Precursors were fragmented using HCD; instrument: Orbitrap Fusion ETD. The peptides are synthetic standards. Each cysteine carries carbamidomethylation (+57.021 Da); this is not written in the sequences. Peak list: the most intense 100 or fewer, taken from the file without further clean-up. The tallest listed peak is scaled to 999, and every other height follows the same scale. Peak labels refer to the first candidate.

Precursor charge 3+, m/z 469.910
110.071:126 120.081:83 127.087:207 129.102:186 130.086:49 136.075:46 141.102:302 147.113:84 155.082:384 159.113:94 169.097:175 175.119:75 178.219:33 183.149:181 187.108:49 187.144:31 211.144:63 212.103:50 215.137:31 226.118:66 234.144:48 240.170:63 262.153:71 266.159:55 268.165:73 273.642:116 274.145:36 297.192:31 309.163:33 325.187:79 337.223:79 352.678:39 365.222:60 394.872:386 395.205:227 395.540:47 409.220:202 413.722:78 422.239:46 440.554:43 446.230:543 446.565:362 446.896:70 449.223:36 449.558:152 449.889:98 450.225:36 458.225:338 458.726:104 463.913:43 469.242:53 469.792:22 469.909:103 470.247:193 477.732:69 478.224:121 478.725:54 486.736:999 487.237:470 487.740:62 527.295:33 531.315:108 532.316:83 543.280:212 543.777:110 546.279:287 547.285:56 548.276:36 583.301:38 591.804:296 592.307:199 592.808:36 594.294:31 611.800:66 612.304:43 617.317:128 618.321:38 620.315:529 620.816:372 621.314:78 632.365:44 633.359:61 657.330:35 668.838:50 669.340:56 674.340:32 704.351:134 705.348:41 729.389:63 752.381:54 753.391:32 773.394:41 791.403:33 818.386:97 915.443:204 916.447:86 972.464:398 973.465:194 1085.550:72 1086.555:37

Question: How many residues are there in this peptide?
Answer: It contains 14 residues.

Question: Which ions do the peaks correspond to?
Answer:
y9++ 486.74
y13+++ 446.23
y12++ 620.32
y9++ isotope 487.24
y9+ 972.46
y11+++ 394.87
int PG 155.08
y12++ isotope 620.82
y13+++ isotope 446.57
y8++ 458.23
a2+ 141.10
y11++ 591.80
y4+ 546.28
y11+++ isotope 395.21
y10++ 543.28
int PG-CO 127.09
y8+ 915.44
y3+ 409.22
y11++ isotope 592.31
y9+ isotope 973.47
int PI-CO 183.15
b2+ 169.10
p++ 704.35
y5+ 617.32
imm(H) 110.07
y9-NH3++ 478.22
y4++ 273.64
y10++ isotope 543.78
y8++ isotope 458.73
p+++ 469.91
y7+ 818.39
y8+ isotope 916.45
imm(F) 120.08
int GPIG 325.19
y12++ 2nd isotope 621.31
y1+ 175.12
int GPI 268.17
y10+ 1085.55
y2+ 262.15
y13+++ 2nd isotope 446.90
y9-H2O++ 477.73
b3+ 226.12
y12-NH3++ 611.80
int PI 211.14
y9++ 2nd isotope 487.74
int PGPI 365.22
y4+ isotope 547.29
y13++ isotope 669.34
y9-NH3++ isotope 478.73
int PN 212.10
y13++ 668.84
y11+++ 2nd isotope 395.54
int PGPIG 422.24
y12-NH3++ isotope 612.30
b9-H2O+ 773.39
y6++ 352.68
y5+ isotope 618.32
y10+ isotope 1086.56
y8-H2O++ 449.22
y11++ 2nd isotope 592.81
y4++ isotope 274.15
y5++ 309.16
b9+ 791.40

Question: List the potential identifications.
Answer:
1) APGPIGPNSAHFSR | 0.99